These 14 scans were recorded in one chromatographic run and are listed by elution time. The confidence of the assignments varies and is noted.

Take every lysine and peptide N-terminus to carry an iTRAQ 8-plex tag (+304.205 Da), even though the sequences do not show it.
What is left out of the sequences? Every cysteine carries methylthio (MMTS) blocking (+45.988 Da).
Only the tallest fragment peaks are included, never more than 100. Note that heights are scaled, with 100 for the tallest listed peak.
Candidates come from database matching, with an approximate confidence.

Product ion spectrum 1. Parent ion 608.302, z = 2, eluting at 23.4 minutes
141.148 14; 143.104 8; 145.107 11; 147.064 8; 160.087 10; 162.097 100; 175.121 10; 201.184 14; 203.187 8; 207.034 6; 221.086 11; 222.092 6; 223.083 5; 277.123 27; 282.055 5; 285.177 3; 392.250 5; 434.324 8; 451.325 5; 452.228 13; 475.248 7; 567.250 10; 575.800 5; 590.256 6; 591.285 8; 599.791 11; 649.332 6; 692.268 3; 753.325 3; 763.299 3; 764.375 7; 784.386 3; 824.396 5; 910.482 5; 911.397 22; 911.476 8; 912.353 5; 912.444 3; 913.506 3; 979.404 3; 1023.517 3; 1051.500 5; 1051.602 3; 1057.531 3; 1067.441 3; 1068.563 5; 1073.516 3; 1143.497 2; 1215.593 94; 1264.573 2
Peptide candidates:
1) SAADDYNR - highly likely, 90%
Matched intensity: 11% | Observed mass: 1214.589 Da
Ions assigned: 175.121 = y1, 392.250 = b1, 452.228 = y3, 567.250 = y4, 599.791 = prec-NH3^2+, 753.325 = y6, 764.375 = b5

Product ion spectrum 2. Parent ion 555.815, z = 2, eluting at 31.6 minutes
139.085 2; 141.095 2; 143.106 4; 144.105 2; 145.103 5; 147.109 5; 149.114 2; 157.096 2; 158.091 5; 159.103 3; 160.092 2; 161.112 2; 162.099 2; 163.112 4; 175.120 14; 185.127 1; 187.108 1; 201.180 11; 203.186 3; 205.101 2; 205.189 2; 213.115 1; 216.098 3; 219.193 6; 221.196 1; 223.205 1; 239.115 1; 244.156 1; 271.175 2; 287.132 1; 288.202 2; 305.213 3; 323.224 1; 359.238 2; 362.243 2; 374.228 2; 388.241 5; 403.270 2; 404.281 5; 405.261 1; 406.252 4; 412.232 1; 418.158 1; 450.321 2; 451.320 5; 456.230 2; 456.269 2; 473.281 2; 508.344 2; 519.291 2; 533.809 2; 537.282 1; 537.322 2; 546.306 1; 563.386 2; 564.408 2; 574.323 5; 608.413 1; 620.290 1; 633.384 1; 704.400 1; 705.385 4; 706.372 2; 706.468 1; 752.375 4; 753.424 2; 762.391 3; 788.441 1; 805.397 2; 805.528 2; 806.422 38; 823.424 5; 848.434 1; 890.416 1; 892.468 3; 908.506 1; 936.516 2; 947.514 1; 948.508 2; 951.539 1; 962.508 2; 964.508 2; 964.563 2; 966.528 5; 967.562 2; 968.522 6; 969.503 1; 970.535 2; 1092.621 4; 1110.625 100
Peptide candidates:
1) TMTNALR - highly likely, 90%
Matched intensity: 41% | Observed mass: 1109.615 Da
Ions assigned: 158.091 = y1-NH3, 175.120 = y1, 271.175 = y2-NH3, 288.202 = y2, 305.213 = whole tag, 359.238 = y3, 406.252 = b1, 473.281 = y4, 519.291 = b2-H2O, 574.323 = y5, 705.385 = y6, 823.424 = b5, 936.516 = b6, 1110.625 = prec

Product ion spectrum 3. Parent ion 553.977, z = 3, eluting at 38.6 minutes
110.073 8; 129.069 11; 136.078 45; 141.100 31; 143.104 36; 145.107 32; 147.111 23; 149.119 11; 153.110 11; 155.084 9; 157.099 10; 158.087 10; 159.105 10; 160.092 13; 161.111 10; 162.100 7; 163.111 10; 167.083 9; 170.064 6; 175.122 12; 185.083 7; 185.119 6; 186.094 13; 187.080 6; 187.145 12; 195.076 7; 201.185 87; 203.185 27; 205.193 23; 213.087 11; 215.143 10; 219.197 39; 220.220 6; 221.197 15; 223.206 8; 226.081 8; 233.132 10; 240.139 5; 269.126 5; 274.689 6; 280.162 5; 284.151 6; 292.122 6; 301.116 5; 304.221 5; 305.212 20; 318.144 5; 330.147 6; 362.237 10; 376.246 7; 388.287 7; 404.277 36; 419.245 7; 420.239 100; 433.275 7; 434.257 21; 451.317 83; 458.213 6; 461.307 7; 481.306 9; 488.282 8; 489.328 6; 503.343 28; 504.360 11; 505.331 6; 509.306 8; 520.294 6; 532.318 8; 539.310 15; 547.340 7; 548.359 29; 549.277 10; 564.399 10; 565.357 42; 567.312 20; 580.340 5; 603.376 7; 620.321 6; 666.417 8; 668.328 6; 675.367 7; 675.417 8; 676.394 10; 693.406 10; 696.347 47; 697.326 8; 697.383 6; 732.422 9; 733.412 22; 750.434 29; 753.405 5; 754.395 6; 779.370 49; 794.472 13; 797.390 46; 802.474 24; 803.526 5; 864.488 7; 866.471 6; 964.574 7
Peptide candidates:
1) DFETIGQNK - almost certain, 99%
Matched intensity: 33% | Observed mass: 1658.909 Da
Ions assigned: 305.212 = whole tag, 420.239 = b1, 451.317 = y1, 539.310 = a2, 565.357 = y2, 567.312 = b2, 676.394 = y3-NH3, 693.406 = y3, 696.347 = b3, 732.422 = y4-H2O, 733.412 = y4-NH3, 750.434 = y4, 779.370 = b4-H2O, 797.390 = b4, 964.574 = y6

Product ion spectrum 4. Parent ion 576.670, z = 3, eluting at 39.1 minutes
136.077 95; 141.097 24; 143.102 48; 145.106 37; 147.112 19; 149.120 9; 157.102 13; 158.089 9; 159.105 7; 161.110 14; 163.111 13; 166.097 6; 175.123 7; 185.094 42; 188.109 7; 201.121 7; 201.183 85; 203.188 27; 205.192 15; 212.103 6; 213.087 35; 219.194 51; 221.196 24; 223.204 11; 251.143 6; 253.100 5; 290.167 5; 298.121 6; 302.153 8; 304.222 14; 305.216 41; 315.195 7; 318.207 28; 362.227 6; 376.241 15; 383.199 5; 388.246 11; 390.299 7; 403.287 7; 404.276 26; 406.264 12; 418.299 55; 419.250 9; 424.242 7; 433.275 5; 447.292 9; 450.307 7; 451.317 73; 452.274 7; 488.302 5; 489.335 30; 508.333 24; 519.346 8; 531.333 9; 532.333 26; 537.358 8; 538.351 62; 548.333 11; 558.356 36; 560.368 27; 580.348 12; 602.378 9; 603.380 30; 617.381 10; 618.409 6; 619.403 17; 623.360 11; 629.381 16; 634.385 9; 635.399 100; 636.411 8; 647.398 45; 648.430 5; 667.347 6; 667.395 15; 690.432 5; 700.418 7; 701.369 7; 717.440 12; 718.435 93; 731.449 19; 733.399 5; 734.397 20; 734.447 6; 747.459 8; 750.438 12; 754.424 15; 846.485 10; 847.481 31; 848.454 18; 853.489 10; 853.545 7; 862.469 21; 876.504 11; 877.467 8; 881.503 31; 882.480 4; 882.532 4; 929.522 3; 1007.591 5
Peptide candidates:
1) LASAAYPDPSK - highly likely, 90%
Matched intensity: 39% | Observed mass: 1726.988 Da
Ions assigned: 136.077 = imm(Y), 318.207 = y3^2+, 390.299 = a1, 418.299 = b1, 424.242 = y5^2+, 451.317 = y1, 489.335 = b2, 538.351 = y2, 558.356 = b3-H2O, 617.381 = y3-H2O, 629.381 = b4-H2O, 635.399 = y3, 647.398 = b4, 700.418 = b5-H2O, 718.435 = b5, 733.399 = y4-NH3, 750.438 = y4, 847.481 = y5, 881.503 = b6

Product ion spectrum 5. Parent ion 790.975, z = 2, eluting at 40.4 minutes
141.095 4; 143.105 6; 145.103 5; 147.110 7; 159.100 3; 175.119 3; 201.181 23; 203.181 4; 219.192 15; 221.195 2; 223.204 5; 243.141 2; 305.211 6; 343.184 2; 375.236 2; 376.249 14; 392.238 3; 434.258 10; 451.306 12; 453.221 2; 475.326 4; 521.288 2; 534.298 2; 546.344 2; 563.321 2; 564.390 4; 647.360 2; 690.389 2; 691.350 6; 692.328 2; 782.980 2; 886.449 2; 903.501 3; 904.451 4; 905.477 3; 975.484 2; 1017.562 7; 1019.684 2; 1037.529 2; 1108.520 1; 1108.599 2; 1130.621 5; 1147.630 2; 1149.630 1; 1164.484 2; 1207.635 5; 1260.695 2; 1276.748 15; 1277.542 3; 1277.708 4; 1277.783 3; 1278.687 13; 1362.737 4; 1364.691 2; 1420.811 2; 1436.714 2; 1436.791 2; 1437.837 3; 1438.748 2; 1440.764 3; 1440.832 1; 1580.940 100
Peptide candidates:
1) EQEVNILK - highly likely, 90%
Matched intensity: 42% | Observed mass: 1579.935 Da
Ions assigned: 305.211 = whole tag, 434.258 = b1, 451.306 = y1, 564.390 = y2, 691.350 = b3, 886.449 = b5-H2O, 904.451 = b5, 1017.562 = b6, 1130.621 = b7, 1580.940 = prec

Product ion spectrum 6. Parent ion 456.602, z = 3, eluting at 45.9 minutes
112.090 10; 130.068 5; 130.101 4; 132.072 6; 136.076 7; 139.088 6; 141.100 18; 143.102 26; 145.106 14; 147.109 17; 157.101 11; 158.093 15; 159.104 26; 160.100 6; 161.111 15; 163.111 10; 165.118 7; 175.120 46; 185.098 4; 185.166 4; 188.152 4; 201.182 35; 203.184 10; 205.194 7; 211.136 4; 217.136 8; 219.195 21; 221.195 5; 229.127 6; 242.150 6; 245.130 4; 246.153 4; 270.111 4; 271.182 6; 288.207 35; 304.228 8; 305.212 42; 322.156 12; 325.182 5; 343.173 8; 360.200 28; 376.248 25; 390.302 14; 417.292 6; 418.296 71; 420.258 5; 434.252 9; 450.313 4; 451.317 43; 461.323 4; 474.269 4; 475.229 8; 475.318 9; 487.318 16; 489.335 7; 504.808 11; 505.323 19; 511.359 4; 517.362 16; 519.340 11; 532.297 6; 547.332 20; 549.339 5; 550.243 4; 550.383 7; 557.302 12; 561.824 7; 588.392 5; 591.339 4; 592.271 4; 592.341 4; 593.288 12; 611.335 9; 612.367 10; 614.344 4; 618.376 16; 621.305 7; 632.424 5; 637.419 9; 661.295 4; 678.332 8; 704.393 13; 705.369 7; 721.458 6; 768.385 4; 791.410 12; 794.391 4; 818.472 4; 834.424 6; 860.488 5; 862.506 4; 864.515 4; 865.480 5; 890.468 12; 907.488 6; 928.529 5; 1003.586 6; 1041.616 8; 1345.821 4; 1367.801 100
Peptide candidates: no confident match
Observed mass: 1366.784 Da

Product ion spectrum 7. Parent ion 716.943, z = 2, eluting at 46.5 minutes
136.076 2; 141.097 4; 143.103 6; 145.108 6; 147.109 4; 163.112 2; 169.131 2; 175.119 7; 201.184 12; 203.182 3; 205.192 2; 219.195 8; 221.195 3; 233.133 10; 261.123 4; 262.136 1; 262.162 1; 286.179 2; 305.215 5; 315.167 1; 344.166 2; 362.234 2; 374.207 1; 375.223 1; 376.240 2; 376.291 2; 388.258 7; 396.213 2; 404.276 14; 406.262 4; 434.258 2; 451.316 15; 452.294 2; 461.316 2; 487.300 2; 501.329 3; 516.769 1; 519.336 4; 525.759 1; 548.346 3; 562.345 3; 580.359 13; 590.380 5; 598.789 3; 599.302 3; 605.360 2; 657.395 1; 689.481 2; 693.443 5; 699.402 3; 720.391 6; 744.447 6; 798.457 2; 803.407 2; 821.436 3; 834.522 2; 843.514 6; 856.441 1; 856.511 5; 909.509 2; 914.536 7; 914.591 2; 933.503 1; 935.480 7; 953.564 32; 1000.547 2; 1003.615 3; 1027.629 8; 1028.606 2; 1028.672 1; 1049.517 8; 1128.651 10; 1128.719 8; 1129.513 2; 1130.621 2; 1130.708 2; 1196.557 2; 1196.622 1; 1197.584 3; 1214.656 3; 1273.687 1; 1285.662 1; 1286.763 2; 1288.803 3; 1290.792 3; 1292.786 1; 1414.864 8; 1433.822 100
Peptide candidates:
1) TLAVSGLGVVGR - highly likely, 90%
Matched intensity: 13% | Observed mass: 1431.871 Da
Ions assigned: 175.119 = y1, 305.215 = whole tag, 406.262 = b1, 487.300 = y5, 501.329 = b2-H2O, 519.336 = b2, 590.380 = b3, 657.395 = y7, 744.447 = y8, 843.514 = y9, 914.536 = y10, 1003.615 = b8, 1027.629 = y11

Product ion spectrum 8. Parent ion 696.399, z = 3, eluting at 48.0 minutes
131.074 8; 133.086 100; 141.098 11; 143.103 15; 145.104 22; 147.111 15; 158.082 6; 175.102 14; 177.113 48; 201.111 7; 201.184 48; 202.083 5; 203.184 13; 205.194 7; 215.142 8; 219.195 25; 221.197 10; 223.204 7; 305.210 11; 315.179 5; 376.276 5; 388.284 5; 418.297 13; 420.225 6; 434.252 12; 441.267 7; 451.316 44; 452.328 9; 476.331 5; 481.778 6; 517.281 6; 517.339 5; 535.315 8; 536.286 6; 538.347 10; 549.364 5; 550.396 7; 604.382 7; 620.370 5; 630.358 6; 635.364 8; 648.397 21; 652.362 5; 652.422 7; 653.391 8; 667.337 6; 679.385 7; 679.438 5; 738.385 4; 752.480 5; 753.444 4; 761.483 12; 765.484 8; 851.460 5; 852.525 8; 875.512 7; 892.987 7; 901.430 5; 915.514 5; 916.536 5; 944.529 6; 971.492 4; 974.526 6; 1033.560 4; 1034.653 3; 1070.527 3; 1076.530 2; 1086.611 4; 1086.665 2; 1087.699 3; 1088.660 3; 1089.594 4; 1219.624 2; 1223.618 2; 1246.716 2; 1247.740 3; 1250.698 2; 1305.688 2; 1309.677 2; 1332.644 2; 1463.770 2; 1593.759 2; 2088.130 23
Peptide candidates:
1) ETLLNSATTSLNSK - almost certain, 99%
Matched intensity: 18% | Observed mass: 2086.175 Da
Ions assigned: 434.252 = b1, 451.316 = y1, 538.347 = y2, 635.364 = y3-NH3, 648.397 = b3, 761.483 = b4, 765.484 = y4, 852.525 = y5, 875.512 = b5, 944.529 = b6-H2O, 1305.688 = b10-NH3, 1309.677 = y10-NH3

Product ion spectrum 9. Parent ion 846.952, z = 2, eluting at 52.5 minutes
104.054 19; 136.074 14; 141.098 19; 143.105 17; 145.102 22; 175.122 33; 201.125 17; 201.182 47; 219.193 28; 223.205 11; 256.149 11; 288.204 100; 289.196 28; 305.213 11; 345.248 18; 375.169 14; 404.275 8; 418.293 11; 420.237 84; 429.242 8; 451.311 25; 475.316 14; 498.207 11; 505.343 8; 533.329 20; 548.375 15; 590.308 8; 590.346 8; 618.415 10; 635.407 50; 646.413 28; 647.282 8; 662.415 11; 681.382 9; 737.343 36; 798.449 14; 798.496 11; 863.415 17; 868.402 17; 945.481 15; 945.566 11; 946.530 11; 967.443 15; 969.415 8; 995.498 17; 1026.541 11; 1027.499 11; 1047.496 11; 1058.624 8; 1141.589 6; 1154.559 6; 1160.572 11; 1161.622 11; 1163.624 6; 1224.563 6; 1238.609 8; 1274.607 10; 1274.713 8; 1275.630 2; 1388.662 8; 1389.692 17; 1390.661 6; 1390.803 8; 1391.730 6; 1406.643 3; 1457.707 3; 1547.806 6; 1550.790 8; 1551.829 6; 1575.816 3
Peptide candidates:
1) DIISIAEDEDLR - almost certain, 99%
Matched intensity: 29% | Observed mass: 1691.889 Da
Ions assigned: 175.122 = y1, 288.204 = y2, 305.213 = whole tag, 420.237 = b1, 533.329 = b2, 618.415 = a3, 646.413 = b3, 1047.496 = y9, 1160.572 = y10, 1161.622 = b8

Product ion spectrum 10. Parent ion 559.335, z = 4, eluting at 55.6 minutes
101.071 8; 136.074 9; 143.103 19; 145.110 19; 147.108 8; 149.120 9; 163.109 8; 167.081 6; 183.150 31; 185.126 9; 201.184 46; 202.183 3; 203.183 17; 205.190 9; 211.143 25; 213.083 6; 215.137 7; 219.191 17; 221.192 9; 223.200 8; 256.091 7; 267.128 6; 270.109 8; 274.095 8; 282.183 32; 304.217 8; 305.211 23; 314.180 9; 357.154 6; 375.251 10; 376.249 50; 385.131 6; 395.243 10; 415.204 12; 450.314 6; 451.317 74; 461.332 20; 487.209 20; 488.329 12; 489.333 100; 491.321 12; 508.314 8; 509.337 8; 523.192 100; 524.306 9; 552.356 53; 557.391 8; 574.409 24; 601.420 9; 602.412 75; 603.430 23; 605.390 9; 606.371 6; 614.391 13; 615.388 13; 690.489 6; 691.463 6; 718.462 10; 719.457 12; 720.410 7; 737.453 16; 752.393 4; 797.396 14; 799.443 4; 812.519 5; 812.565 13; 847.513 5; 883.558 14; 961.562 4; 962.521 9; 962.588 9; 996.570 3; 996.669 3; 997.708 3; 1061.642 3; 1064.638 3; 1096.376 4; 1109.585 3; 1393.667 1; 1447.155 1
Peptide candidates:
1) ALIPLALEGTDVGQTK - almost certain, 99%
Matched intensity: 39% | Observed mass: 2233.311 Da
Ions assigned: 101.071 = imm(Q), 282.183 = internal PLA, 305.211 = whole tag, 376.249 = b1, 451.317 = y1, 461.332 = a2, 489.333 = b2, 524.306 = internal PLALE, 552.356 = y2, 602.412 = b3, 720.410 = y4-NH3, 737.453 = y4, 812.565 = b5, 996.669 = b7

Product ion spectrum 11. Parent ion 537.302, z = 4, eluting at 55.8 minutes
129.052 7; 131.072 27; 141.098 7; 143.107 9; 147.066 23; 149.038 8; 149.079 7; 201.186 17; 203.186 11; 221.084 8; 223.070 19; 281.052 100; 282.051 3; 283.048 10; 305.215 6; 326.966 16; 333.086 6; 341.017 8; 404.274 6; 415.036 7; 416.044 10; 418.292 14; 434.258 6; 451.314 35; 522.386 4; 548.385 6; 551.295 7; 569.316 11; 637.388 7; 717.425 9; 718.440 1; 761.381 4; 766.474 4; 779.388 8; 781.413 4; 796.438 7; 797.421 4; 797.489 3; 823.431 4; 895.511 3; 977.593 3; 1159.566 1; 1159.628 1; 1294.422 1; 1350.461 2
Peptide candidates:
1) YTLNVLSDLGEGEK - highly likely, 90%
Matched intensity: 15% | Observed mass: 2145.179 Da
Ions assigned: 451.314 = y1, 569.316 = b2, 637.388 = y3, 796.438 = b4, 823.431 = y5, 895.511 = b5

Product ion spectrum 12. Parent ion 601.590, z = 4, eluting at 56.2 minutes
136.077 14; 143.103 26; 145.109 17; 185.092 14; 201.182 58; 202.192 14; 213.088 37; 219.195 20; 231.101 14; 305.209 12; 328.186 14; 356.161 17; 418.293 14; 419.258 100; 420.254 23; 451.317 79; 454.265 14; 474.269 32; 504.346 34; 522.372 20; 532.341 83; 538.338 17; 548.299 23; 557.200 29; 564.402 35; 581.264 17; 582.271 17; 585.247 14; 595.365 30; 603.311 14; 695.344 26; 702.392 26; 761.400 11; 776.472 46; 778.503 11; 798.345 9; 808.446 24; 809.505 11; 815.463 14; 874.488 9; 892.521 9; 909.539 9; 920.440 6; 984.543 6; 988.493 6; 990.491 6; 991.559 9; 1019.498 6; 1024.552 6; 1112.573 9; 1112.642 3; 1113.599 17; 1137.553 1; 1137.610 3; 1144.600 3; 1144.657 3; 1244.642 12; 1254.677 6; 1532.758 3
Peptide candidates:
1) NLPPEEQMISALPDIK - highly likely, 90%
Matched intensity: 34% | Observed mass: 2402.331 Da
Ions assigned: 419.258 = b1, 451.317 = y1, 504.346 = a2, 532.341 = b2, 564.402 = y2, 776.472 = y4, 984.543 = b6, 1112.573 = b7

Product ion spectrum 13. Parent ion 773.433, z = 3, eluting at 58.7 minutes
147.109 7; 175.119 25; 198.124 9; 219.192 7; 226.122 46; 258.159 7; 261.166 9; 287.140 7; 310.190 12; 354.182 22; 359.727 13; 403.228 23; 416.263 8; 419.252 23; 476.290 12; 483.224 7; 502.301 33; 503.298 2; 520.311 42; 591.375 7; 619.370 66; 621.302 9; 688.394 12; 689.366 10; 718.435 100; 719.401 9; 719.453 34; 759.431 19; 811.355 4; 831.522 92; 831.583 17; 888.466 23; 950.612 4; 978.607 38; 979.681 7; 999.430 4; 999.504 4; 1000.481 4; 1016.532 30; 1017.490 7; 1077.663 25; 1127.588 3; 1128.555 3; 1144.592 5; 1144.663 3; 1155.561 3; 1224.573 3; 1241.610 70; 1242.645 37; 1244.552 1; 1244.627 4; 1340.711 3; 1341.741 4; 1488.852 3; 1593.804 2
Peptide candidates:
1) NTVVLFVPQQEAWVVER - almost certain, 99%
Matched intensity: 63% | Observed mass: 2317.277 Da
Ions assigned: 175.119 = y1, 287.140 = y2-NH3, 403.228 = y3, 419.252 = b1, 483.224 = internal PQQE, 502.301 = y4, 520.311 = b2, 591.375 = a3, 619.370 = b3, 718.435 = b4, 831.522 = b5, 888.466 = y7, 978.607 = b6, 999.504 = y8-NH3, 1016.532 = y8, 1077.663 = b7, 1144.592 = y9, 1241.610 = y10, 1340.711 = y11

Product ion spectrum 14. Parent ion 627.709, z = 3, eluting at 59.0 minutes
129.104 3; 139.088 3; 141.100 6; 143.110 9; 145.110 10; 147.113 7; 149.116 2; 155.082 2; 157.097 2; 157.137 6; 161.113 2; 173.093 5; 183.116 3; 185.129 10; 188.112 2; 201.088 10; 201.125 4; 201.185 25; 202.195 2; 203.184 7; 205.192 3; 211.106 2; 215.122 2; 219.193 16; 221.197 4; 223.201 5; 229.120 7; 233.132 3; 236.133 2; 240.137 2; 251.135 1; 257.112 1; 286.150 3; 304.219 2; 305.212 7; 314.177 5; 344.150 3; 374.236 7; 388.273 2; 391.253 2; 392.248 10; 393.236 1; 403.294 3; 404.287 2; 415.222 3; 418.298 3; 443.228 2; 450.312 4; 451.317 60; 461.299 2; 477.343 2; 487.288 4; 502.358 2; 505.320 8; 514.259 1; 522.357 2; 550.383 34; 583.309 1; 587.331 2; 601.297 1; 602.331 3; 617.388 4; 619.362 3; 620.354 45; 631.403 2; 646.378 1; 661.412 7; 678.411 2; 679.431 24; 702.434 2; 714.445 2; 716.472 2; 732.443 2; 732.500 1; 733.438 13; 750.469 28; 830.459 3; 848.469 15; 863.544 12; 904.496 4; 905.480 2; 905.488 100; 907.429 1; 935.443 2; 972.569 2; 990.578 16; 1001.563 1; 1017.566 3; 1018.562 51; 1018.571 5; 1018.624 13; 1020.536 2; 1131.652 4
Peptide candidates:
1) SLDLDGIIAEVK - almost certain, 99%
Matched intensity: 59% | Observed mass: 1880.105 Da
Ions assigned: 173.093 = internal AE-CO, 185.129 = internal IA, 201.088 = internal AE, 201.125 = internal LD-CO, 229.120 = internal LD, 305.212 = whole tag, 392.248 = b1, 451.317 = y1, 477.343 = a2, 505.320 = b2, 550.383 = y2, 620.354 = b3, 661.412 = y3-H2O, 679.431 = y3, 732.443 = y4-H2O, 733.438 = b4, 750.469 = y4, 830.459 = b5-H2O, 848.469 = b5, 863.544 = y5, 905.488 = b6, 990.578 = a7, 1018.571 = b7, 1131.652 = b8

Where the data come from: The sample was sourced from Homo sapiens. Conditions of this sample: strain: Calu-3; material: cells. The proteins had been digested by trypsin. Instrument: TripleTOF 5600.